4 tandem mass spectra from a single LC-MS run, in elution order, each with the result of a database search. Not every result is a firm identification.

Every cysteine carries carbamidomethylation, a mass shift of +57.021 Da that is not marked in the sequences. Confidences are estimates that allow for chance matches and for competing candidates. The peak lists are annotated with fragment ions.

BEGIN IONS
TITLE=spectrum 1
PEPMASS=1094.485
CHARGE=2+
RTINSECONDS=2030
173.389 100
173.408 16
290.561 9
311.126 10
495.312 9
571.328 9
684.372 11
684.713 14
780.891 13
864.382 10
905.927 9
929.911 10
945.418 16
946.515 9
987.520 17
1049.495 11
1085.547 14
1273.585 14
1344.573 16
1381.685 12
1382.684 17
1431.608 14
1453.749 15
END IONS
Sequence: not identified

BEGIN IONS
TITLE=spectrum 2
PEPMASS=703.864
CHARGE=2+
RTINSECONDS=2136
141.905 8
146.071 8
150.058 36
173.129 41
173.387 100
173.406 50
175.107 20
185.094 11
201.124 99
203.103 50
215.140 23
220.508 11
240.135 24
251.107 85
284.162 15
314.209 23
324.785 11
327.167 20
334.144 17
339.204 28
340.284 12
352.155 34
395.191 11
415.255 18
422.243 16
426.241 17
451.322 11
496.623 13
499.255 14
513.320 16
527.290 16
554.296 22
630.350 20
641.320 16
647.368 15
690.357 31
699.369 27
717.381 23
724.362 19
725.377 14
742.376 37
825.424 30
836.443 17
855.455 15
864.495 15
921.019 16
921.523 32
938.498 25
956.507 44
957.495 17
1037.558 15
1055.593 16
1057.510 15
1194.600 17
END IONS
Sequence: no reliable match

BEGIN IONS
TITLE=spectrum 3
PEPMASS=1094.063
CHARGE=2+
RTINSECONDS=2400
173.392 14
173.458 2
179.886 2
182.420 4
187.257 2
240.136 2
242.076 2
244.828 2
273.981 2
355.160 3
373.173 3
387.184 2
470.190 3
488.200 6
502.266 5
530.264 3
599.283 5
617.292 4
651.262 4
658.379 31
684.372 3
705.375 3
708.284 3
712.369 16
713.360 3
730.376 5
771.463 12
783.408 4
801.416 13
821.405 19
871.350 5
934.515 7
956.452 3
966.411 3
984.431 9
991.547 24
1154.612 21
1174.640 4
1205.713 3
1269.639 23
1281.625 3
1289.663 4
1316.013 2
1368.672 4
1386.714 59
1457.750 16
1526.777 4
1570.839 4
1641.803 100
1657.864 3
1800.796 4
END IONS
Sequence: not identified

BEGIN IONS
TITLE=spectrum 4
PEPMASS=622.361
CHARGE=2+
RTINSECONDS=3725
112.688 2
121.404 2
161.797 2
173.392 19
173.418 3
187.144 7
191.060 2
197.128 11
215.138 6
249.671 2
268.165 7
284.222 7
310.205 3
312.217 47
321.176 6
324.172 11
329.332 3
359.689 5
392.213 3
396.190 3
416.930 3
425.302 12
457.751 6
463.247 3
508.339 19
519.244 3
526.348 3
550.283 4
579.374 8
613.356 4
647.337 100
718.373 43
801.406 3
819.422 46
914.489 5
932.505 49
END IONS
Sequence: none found

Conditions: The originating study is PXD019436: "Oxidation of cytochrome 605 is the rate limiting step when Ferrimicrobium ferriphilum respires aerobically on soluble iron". The biological material was derived from Ferrimicrobium acidiphilum DSM 19497. Sample details: run type: fraction series; strain: DSM 19497; material: cells; fraction: basic reverse phase fraction 09. The digesting enzyme was trypsin. Instrument and fragmentation method: Orbitrap Fusion, HCD.